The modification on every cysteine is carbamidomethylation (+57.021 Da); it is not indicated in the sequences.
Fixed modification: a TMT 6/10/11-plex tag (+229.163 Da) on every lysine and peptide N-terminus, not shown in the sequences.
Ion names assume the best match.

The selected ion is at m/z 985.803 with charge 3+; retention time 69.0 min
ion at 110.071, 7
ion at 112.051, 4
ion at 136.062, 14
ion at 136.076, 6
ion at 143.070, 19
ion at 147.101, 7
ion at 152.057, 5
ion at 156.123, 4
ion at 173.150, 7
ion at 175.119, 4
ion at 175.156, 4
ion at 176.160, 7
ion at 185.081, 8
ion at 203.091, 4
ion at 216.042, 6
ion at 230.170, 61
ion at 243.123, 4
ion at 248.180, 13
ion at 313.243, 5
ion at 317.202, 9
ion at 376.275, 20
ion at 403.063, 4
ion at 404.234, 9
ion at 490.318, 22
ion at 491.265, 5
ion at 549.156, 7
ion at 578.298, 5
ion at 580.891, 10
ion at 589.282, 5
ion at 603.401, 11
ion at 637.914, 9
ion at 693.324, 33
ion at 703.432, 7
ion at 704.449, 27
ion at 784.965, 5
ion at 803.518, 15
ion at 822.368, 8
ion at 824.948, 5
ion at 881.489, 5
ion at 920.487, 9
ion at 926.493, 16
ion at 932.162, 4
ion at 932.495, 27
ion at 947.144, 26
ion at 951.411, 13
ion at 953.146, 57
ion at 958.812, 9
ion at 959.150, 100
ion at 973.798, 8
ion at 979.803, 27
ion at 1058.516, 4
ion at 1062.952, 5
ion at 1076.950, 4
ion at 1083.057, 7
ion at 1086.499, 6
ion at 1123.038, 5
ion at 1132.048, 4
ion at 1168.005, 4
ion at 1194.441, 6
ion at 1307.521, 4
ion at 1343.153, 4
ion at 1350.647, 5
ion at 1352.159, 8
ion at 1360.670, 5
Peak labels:
376.275 → y1+ +K
490.318 → y2+ +N
603.401 → y3+ +I
704.449 → y4+ +T
803.518 → y5+ +V
580.891 → y6++ +K
637.914 → y7++ +N
703.432 → y8++ +M
824.948 → y9++ +Y[+79.9663]
881.489 → y10++ +I
1132.048 → y13++ +EEY[+79.9663]
317.202 → b1+ +S
404.234 → b2+ +S
491.265 → b3+ +S
578.298 → b4+ +S
693.324 → b5+ +D
822.368 → b6+ +E
951.411 → b7+ +E
1194.441 → b8+ +Y[+79.9663]
1307.521 → b9+ +I
1076.950 → b13++
1058.516 → y12-H2O++
1123.038 → y13-H2O++
1168.005 → b15-H2O++
953.146 → precursor-H3PO4+++
979.803 → precursor-H2O+++
136.076 → imm. Y
216.042 → imm. Y(ph)
230.170 → intact tag
First choice: SSSSDEEY[+79.9663]IY[+79.9663]MNKVTINK (0.99)
Mods: phosphorylation on Y8 and phosphorylation on Y10
Chemical formula: C114[13C]12H204N25[15N]3O46P2S
Calculated mass: 2954.3994 Da
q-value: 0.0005
Neutral mass: 2954.387 Da
Stretches of unproven order: none

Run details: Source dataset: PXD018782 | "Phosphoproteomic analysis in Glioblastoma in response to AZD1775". The biological source of the sample is Homo sapiens. Experimental condition: strain: patient-derived xenograft line GBM84; material: glioblastoma xenograft tumour tissue; health: glioblastoma; method: TMT10plex labelling. The proteins had been digested by trypsin. Peptides were fragmented with HCD.